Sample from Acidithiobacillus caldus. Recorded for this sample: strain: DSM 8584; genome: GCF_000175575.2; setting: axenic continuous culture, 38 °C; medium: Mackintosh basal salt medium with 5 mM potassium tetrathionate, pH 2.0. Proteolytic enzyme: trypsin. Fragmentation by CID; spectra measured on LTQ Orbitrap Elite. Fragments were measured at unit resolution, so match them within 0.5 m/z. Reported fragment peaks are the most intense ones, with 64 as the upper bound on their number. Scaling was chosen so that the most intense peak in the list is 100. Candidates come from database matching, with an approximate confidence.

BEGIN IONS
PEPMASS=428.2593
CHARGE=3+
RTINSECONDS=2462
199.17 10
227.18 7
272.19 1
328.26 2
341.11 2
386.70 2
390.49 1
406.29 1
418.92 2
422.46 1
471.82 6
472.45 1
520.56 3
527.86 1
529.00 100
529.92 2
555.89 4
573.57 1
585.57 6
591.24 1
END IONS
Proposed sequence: LINGLVQRVDR
Match probability: 90%
Modifications: none; Formula: C55H99N19O16; Theoretical neutral mass: 1281.7517 Da; Error: +3.4 ppm; Share of listed intensity explained: 84%; Bonds covered: 3 of 10; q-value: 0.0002; Neutral mass: 1281.756 Da
Assignments: 471.82 [y8++], 529.00 [y9++ +N], 585.57 [y10++ +I], 227.18 [b2 +LI], 199.17 [a2]